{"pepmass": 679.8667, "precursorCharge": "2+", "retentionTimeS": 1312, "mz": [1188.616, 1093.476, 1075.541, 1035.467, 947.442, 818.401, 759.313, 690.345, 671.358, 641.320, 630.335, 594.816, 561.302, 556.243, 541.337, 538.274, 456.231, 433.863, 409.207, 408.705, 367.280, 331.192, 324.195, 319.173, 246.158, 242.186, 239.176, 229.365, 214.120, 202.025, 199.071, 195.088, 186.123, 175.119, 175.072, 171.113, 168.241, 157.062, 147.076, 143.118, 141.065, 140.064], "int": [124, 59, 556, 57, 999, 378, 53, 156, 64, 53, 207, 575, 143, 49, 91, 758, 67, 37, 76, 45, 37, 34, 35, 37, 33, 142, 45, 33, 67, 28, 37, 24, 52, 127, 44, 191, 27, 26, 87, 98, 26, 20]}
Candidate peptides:
  VAIKEQESEVAR (prob. 0.99)
Calculated monoisotopic mass: 1357.7201 Da
Error: -1.0 ppm
Share of listed intensity explained: 80%
Backbone bonds with an ion: 9 of 11
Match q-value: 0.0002
Measured neutral mass: 1357.719 Da
Order taken from the database: S8-V10
Peak annotations: a2+ 143.118, b2+ 171.113, y1+ 175.119, int(IK) 242.186, y2+ 246.158, y9++ 538.274, b5+ 541.337, y5+ 561.302, y10++ 594.816, y11++ 630.335, precursor-NH3++ 671.358, y6+ 690.345, y7+ 818.401, y8+ 947.442, y9+ 1075.541, y10+ 1188.616

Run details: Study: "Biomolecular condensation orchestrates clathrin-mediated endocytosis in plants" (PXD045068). Taxon: Arabidopsis thaliana. Digestion protease: trypsin. The measurements were made on Q Exactive.